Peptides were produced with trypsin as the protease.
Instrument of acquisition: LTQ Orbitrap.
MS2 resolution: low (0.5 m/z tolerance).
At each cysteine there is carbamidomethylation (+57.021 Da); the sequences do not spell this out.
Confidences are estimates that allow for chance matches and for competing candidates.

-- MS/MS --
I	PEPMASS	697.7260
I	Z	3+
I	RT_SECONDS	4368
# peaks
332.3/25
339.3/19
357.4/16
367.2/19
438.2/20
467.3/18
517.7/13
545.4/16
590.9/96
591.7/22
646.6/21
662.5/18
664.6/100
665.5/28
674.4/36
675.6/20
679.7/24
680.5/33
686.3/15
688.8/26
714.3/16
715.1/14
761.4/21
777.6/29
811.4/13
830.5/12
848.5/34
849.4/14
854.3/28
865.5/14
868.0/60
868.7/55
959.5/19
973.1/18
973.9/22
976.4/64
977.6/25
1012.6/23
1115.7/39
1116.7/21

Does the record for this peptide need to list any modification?
No, none to report.

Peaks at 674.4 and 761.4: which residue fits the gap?
The step is 87.0; serine (S) has residue mass 87.0 and matches it.

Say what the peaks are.
357.4 is y3 +PLK | 664.6 is y6 +PPL | 777.6 is y7 +I | 1115.7 is y10 +PLQ | 545.4 is b4 | 674.4 is b5 +E | 761.4 is b6 +S | 848.5 is b7 +S | 976.4 is b8 +K | 714.3 is b12^2 | 811.4 is b14^2 +PP | 868.0 is b15^2 +L | 973.1 is b17^2 +PL | 339.3 is y3-18 | 830.5 is b7-18 | 665.5 is y6 iso1 | 849.4 is b7 iso1 | 977.6 is b8 iso1 | 1116.7 is y10 iso1

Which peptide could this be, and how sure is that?
RQMEESSKPLQIPPLPLK, probability 0.99

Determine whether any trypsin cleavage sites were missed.
1 skipped, after R1.

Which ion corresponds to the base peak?
For m/z 664.6, the assignment is y6: the last 6 residues (PPLPLK), charge 1+.

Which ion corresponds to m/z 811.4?
For m/z 811.4, the assignment is b14^2: the first 14 residues (RQMEESSKPLQIPP), charge 2+.